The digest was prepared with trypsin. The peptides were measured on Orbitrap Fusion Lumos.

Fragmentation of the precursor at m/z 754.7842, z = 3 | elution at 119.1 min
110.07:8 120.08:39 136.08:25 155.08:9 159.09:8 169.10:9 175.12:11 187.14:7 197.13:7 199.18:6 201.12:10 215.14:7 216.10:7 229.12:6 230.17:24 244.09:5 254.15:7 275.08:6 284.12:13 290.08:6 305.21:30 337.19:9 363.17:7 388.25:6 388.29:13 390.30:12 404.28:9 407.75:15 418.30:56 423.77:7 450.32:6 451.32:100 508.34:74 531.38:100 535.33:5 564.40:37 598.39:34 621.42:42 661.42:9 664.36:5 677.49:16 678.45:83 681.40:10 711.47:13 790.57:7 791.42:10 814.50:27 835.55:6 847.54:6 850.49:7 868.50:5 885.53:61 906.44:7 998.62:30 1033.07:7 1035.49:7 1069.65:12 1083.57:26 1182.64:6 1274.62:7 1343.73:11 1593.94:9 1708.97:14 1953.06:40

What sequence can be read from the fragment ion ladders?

The precursor ion at m/z 754.7842 carries charge 3+, so its neutral mass is 2261.331 Da.

y ions read from the C-terminal end; the starting point is water plus a proton (19.018):
y1 451.32: +432.30 = K(+304.21)
y2 564.40: +113.08 = L/I
y3 677.49: +113.09 = L/I
y4 790.57: +113.08 = L/I
Last y ion to whole peptide (MH+): 1471.77 = unidentified residues

The b-ion series, read from the N-terminus, with a start of 1.007 (one proton):
b1 418.30: +417.29 = L/I with the terminal +304.21
b2 531.38: +113.08 = L/I
b 814.50: +283.12 = a gap (could be P + W, in either order)
b 885.53: +71.03 = A
b 998.62: +113.09 = L/I
b 1069.65: +71.03 = A
b 1343.73: +274.08 = a gap (could be C(+57.02) + N, in either order)

Across the two ladders, b 1343.73 to the complement of y 790.57: 129.05 = E

The steps fix [+304.2071]-LL{283.12}ALA{274.08}ELLLK[+304.2071], where a mass stands for residues that they leave open. Each L may be isoleucine.

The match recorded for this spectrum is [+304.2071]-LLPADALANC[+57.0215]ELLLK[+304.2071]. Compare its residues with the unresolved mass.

- PAD: calculated 283.117, observed 283.12
- NC[+57.0215]: calculated 274.074, observed 274.08
The whole peptide comes to 2261.331 Da, against 2261.331 measured.

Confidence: secure
Peak assignments: 451.32 y1, 564.40 y2, 677.49 y3, 790.57 y4, 418.30 b1, 531.38 b2, 814.50 b5, 885.53 b6, 998.62 b7, 1069.65 b8, 1343.73 b10, 390.30 a1, 284.12 internal-PAD, 305.21 cleaved tag
Likely co-fragmented peptide: [+304.2071]-IIFPAAEDK[+304.2071]DQDLITIIGK[+304.2071], 4+, precursor 753.95. Ions: 508.34 y2, 621.42 y3, 678.45 b3, 835.55 y5, 1593.94 b9, 1708.97 b10